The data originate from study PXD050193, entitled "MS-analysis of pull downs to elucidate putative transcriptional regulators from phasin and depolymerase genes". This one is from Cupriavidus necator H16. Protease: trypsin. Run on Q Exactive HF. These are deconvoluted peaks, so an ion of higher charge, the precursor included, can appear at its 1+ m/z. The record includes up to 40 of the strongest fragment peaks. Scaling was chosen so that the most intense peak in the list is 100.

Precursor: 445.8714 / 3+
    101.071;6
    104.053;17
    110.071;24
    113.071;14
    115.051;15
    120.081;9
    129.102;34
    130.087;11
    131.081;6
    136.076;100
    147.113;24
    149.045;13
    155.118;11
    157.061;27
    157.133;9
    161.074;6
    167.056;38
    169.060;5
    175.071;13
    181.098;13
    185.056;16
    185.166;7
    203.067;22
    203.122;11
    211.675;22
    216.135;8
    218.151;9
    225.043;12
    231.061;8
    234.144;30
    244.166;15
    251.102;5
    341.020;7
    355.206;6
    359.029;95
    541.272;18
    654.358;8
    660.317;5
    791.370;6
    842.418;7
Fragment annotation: [(136.076, "immonium Y"), (129.102, "y1-H2O"), (110.071, "immonium H"), (147.113, "y1"), (203.067, "b2"), (541.272, "y5"), (104.053, "immonium M"), (185.056, "b2-H2O"), (175.071, "a2"), (130.087, "y1-NH3"), (218.151, "y2"), (654.358, "y6"), (842.418, "y8"), (355.206, "y3"), (101.071, "immonium Q")]
What it could be:
- SDYQGMLGEHAK (99%)
Modifications: none | Formula: C56H86N16O20S | Calculated mass: 1334.5925 Da | Precursor mass error: -0.1 ppm | Matched intensity: 44% | Bonds covered: 7 of 11 | Source protein: Peptidoglycan-associated lipoprotein (opcL, Q0K7W6) | Residues: 77-88 | Species: Cupriavidus necator | Neutral mass: 1334.592 Da | Residues whose order the peaks leave open: S1-D2, Y3-Q4, G5-M6, G8-E9